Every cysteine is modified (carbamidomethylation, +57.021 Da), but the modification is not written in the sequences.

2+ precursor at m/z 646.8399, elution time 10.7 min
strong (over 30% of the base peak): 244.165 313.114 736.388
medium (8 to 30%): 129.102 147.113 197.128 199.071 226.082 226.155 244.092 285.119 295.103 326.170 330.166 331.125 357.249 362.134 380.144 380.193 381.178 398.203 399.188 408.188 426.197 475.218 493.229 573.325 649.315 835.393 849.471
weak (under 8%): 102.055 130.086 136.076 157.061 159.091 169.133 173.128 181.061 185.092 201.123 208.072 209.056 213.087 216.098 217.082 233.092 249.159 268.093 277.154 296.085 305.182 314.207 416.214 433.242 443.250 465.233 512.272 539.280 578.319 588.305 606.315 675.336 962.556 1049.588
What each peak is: y1 (147.113), y2 (244.165), y3 (357.249), y5 (573.325), y6 (736.388), y7 (849.471), y8 (962.556), y9 (1049.588), b2 (244.092), b3 (331.125), y1-H2O (129.102), y1-NH3 (130.086), y2-H2O (226.155), b2-H2O (226.082), b3-H2O (313.114), b4-H2O (426.197), b5-H2O (539.280), a1 (102.055), a2 (216.098), int. SL-CO (173.128), int. SE-H2O (199.071), int. SL (201.123), int. SE (217.082), int. LY-CO (249.159), int. LY (277.154), int. SLL (314.207), int. SEI (330.166), int. YSE-H2O (362.134), int. YSE (380.144), int. LYSE (493.229), immonium Y (136.076)
Match: ENSLLYSEIPK - 99%
Chemical formula: C58H93N13O20
Theoretical neutral mass: 1291.6660 Da
Precursor mass error: -0.6 ppm
Bonds covered: 8 of 10
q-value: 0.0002
Residues the ladder does not order: E1-N2, S7-E8

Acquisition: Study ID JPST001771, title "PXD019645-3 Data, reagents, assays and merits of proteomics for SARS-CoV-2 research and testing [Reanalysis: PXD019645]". Experimental condition: material: cells. Enzyme: trypsin. Note that the instrument was Orbitrap Fusion Lumos.